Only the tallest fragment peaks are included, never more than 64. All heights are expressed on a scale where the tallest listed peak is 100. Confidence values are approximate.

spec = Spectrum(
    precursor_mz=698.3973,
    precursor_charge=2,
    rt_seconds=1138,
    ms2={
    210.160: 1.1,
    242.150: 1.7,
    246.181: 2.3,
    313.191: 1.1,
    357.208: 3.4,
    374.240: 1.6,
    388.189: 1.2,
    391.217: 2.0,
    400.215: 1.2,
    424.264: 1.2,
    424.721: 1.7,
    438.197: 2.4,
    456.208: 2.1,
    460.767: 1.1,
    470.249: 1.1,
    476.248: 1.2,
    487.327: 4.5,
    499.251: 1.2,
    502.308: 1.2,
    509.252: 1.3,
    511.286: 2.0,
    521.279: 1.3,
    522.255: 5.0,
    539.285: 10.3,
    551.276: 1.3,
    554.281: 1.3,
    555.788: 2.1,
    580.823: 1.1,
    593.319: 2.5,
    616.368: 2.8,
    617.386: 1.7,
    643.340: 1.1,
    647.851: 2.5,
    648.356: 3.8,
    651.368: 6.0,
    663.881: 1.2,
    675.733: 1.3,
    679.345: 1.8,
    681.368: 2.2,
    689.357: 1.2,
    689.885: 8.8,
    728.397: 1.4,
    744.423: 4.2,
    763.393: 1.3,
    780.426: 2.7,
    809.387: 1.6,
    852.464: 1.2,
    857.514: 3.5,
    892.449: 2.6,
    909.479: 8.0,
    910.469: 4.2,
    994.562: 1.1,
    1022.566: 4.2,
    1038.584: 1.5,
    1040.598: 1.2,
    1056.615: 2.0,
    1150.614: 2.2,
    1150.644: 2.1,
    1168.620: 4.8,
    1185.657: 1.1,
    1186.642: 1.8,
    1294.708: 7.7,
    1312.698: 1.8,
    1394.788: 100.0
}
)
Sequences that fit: unassigned
Observed mass: 1394.780 Da

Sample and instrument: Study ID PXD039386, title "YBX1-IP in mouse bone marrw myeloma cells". Sample source (organism): Mus musculus. Sample conditions: material: bone marrow myeloma cells; treatment: immunoprecipitation with anti-YBX1 antibody; extract: YBX1 immunoprecipitate, in-gel trypsin digest. Digested with trypsin. Fragmentation: CID; instrument: Q Exactive HF.